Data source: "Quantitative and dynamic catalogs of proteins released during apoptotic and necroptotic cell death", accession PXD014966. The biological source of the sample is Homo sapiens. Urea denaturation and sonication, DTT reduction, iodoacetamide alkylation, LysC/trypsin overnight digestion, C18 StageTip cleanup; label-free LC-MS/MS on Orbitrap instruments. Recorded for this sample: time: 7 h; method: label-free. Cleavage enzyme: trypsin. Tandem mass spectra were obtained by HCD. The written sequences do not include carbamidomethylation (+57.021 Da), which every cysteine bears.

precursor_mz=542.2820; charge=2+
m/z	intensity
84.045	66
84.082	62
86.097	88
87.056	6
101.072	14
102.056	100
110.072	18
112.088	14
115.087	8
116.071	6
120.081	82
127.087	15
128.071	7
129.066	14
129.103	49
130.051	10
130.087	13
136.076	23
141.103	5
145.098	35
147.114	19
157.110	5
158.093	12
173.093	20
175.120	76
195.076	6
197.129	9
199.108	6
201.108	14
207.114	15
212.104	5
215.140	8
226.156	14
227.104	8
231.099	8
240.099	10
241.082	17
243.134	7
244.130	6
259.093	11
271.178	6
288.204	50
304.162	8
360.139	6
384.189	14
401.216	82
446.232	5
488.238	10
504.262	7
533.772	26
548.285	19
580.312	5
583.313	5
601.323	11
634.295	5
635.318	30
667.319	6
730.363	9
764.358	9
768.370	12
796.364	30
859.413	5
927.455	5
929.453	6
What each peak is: y1 (175.120), y2 (288.204), y4 (580.312), y7 (927.455), b4 (504.262), b5 (667.319), b6 (796.364), y1-H2O (157.110), y1-NH3 (158.093), y2-NH3 (271.178), a6 (768.370), parent-NH3++ (533.772), imm. E-H2O (84.045), imm. L/I (86.097), imm. E (102.056), imm. R-NH3 (112.088), imm. F (120.081), imm. Y (136.076)
Match: RAFEYEIR
How sure: confident
PTMs: none
Monoisotopic mass: 1082.5509 Da
Intensity explained: 48%
Bond coverage: 5 of 7
Protein: Mitotic checkpoint serine/threonine-protein kinase BUB1 beta (BUB1B, O60566)
Observed mass: 1082.549 Da
Stretches of unproven order: A2-E4